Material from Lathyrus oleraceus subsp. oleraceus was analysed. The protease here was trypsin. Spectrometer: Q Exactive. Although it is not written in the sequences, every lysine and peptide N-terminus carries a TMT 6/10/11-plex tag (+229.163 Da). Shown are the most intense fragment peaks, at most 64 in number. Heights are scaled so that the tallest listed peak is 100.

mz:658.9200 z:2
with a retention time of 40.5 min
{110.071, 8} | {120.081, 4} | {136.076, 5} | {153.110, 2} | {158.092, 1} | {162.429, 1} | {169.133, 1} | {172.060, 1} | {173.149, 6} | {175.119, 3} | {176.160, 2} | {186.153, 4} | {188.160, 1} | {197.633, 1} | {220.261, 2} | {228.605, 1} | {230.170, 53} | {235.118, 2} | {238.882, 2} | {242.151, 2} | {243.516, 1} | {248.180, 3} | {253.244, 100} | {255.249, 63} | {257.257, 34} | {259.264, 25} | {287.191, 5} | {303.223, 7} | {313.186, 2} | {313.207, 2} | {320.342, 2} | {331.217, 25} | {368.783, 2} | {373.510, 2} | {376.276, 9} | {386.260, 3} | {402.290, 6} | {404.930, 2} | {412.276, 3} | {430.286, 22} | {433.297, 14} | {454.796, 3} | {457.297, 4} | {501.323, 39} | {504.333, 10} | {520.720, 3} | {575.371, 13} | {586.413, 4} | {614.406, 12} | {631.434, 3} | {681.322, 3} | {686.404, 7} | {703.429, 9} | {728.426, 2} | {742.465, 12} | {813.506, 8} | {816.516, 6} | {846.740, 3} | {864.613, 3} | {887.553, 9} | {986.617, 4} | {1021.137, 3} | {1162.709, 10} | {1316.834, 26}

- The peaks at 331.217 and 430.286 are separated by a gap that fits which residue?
  The step is 99.069; valine (V) has residue mass 99.068 and matches it.

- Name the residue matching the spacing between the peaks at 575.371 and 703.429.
  The difference is 128.058, which corresponds to glutamine (Q), residue mass 128.059.

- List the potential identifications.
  {"TVAIQAAGK": "99%"}

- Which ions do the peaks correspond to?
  {"whole tag": 230.17, "b3": 501.32, "precursor": 1316.83, "b1": 331.22, "b2": 430.29, "y2": 433.30, "y4": 575.37, "b4": 614.41, "b5": 742.47, "y3": 504.33, "y5": 703.43, "y1": 376.28, "y7": 887.55, "b6": 813.51, "a1": 303.22, "y5-NH3": 686.40, "y6": 816.52, "a2": 402.29, "a4": 586.41, "y8": 986.62, "b2-H2O": 412.28, "int AIQ": 313.19}

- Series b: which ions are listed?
  b1, b2, b3, b4, b5 and b6.

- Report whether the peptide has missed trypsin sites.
  Count: 0.

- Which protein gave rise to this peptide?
  60S ribosomal protein L28-2 (KIW84_045945, A0A9D4XQ49, Pisum sativum), residues 113 to 121.

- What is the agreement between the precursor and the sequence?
  The theoretical m/z is 658.9187, which gives an error of +1.9 ppm.